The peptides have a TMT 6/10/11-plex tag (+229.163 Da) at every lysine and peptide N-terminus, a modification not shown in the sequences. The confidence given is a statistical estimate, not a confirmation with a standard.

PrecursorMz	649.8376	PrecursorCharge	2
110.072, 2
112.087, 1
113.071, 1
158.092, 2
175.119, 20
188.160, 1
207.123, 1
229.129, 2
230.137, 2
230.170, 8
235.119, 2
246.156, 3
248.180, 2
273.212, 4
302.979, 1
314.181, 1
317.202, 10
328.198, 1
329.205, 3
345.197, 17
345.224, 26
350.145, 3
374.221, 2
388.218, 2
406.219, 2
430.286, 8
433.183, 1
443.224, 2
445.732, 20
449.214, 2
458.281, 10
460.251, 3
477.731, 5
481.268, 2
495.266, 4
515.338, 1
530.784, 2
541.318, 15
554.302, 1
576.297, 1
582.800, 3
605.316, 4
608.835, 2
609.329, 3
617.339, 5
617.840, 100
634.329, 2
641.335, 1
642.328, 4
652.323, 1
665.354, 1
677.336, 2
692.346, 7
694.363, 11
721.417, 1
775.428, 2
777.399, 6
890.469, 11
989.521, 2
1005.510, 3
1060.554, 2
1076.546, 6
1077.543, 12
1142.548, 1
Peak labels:
110.072  H immonium
112.087  R-NH3 immonium
158.092  y1-NH3
175.119  y1
229.129  y2-NH3
230.170  intact tag
246.156  y2
317.202  a1
328.198  y3-NH3
345.197  b1
345.224  y3
350.145  internal-PHD
430.286  a2
443.224  y4-NH3
449.214  internal-PHDV
458.281  b2
460.251  y4
477.731  b6^2
541.318  b3-CH4SO
605.316  b3
617.840  prec-CH4SO^2
677.336  y6-NH3
694.363  y6
775.428  b5-CH4SO
777.399  y7-CH4SO
989.521  b7-CH4SO
Ranked matches:
- DLM[+15.9949]PHDVAR (99%)
Calculated mass: 1297.6652 Da | Precursor mass error: -3.5 ppm | Backbone bonds with an ion: 7 of 8 | Order not fixed by the main ion series: P4-H5

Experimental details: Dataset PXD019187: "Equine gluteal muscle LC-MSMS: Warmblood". Source species: Equus caballus. Proteins were digested with trypsin. MS used: Q Exactive HF.